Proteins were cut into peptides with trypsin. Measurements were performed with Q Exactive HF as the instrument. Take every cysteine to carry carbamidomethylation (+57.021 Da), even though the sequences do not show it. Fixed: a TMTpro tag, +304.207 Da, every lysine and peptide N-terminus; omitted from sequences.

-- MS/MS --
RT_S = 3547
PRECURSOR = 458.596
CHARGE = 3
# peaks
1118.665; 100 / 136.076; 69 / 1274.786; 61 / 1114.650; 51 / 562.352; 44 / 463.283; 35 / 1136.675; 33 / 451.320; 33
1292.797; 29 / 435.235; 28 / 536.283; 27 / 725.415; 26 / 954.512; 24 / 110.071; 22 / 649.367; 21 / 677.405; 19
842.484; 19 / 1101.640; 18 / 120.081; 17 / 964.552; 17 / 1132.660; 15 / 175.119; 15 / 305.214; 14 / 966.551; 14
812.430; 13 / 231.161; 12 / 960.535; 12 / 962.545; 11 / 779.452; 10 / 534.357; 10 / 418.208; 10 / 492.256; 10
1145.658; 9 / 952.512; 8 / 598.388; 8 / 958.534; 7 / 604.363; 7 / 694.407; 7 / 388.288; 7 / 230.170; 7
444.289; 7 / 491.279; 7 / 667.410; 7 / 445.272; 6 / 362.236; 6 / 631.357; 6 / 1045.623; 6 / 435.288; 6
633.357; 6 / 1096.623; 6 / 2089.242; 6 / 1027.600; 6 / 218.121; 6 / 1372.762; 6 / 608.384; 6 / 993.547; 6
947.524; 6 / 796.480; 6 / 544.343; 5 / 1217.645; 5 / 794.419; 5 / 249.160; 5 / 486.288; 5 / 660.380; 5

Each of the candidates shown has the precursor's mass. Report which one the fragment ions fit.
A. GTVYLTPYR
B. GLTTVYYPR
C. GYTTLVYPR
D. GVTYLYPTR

A, that is, GTVYLTPYR. b and y ions matched in the spectrum: 10 for A, 5 for B, 4 for C and 7 for D.

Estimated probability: 0.99
Ion assignments:
136.076 immonium Y
175.119 y1
218.121 y3++
305.214 tag ion
362.236 b1
418.208 y3-NH3
435.235 y3
435.288 a2
445.272 b2-H2O
463.283 b2
534.357 a3
536.283 y4
544.343 b3-H2O
562.352 b3
631.357 y5-H2O
649.367 y5
725.415 b4
794.419 y6-H2O
812.430 y6